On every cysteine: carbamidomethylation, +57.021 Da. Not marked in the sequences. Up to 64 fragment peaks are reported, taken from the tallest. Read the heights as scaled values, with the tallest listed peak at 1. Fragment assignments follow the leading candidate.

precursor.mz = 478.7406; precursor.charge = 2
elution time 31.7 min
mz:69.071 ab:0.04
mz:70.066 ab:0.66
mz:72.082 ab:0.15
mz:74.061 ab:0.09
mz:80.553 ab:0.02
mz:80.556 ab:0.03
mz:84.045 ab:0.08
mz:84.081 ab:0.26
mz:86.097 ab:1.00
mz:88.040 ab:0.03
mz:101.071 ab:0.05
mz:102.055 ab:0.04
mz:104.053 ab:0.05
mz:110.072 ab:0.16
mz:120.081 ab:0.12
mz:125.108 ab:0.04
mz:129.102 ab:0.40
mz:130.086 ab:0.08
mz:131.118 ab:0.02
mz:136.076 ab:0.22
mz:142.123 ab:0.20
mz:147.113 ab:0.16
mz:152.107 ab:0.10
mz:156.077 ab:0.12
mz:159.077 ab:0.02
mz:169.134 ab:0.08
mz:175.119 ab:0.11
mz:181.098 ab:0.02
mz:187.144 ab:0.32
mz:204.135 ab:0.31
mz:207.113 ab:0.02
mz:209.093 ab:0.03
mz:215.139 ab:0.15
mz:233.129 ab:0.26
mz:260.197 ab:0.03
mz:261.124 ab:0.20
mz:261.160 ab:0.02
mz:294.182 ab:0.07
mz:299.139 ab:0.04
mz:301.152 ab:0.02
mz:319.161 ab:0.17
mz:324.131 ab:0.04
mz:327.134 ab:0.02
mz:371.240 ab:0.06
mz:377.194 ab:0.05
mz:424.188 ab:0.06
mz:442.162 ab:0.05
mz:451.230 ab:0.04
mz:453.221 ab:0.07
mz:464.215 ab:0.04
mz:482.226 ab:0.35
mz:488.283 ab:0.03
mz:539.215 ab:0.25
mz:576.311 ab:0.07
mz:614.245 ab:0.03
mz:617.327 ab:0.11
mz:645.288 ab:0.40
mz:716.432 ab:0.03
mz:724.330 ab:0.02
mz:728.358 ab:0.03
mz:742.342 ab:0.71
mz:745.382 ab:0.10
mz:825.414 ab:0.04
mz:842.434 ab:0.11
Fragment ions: y1 +K 147.113 | y2 +G 204.135 | y3 +D 319.161 | y4 +Y 482.226 | y5 +Y 645.288 | y6 +P 742.342 | b2 +LT 215.139 | y1-H2O 129.102 | y1-NH3 130.086 | y3-H2O 301.152 | y4-H2O 464.215 | y6-H2O 724.330 | b3-H2O 294.182 | a2 187.144 | int(PY-CO) 233.129 | int(PY) 261.124 | int(YY-CO) 299.139 | int(YY) 327.134 | int(PYY) 424.188 | int(YYD) 442.162 | int(PYYD) 539.215 | imm P 70.066 | imm T 74.061 | imm K-NH3 84.081 | imm L/I 86.097 | imm D 88.040 | imm Y 136.076
Assignment: LTPYYDGK
Confidence in the match: 99%
PTMs: none; Calculated mass: 955.4651 Da; Matched intensity: 73%; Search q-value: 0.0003; Protein: Bifunctional oligoribonuclease/PAP phosphatase NrnA (FUT82_07670, A0A0B7H026); Precursor neutral mass: 955.467 Da; Residues the ladder does not order: L1-T2

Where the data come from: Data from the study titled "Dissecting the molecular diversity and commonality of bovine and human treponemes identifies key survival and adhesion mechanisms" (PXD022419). Sample conditions: organism: Treponema phagedenis; material: cell pellet. Proteolysis: trypsin. Data were collected on Q Exactive.